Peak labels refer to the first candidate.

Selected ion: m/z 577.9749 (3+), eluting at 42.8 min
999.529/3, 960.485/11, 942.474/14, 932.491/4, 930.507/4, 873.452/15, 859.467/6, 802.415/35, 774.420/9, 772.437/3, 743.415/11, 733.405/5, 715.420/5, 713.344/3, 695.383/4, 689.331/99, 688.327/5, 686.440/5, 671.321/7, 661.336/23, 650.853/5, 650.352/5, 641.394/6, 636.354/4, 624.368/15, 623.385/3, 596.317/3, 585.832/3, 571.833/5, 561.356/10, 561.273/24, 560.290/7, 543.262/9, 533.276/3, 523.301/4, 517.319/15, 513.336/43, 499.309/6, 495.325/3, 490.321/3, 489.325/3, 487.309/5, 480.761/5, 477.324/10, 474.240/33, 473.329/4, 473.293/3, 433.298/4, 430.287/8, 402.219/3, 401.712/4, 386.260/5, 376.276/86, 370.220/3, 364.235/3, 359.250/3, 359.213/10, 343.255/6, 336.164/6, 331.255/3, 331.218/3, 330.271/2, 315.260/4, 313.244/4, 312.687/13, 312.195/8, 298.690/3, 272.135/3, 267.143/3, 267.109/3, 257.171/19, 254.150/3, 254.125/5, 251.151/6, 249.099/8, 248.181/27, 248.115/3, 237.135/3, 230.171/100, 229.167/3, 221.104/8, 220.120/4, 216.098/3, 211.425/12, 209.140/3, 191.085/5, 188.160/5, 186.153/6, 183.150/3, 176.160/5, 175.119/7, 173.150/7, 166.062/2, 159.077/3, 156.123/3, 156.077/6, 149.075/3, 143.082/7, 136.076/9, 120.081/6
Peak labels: 376.276 [y1] | 513.336 [y2] | 257.171 [y2(2+)] | 641.394 [y3] | 772.437 [y4] | 859.467 [y5] | 930.507 [y6] | 359.213 [b1] | 474.240 [b2] | 561.273 [b3] | 689.331 [b4] | 802.415 [b5] | 873.452 [b6] | 960.485 [b7] | 359.250 [y1-NH3] | 495.325 [y2-H2O] | 623.385 [y3-H2O] | 624.368 [y3-NH3] | 312.687 [y3-NH3(2+)] | 543.262 [b3-H2O] | 671.321 [b4-H2O] | 942.474 [b7-H2O] | 331.218 [a1] | 533.276 [a3] | 661.336 [a4] | 774.420 [a5] | 932.491 [a7] | 159.077 [int(AS)] | 216.098 [int(SQ)] | 230.171 [cleaved tag]
Peptide call: [TMT6plex]-EDSQLASMQHK[TMT6plex] - very high, 99%
PTMs: a TMT 6/10/11-plex tag on the N-terminus and a TMT 6/10/11-plex tag on K11
Formula: C67[13C]8H124N18[15N]2O24S
Intensity explained: 62%
Bond coverage: 10 of 10
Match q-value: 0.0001
From protein: Microtubule-associated protein 4 (Map4, P27546)
Protein positions: 577-587
Protein's organism: Mus musculus
Neutral mass: 1730.903 Da

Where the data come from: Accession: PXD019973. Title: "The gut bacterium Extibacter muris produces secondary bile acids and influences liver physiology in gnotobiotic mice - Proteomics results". In terms of species, the sample is from Mus musculus. Sample details: material: liver. The digest was prepared with trypsin. Tandem mass spectra were obtained on Q Exactive HF.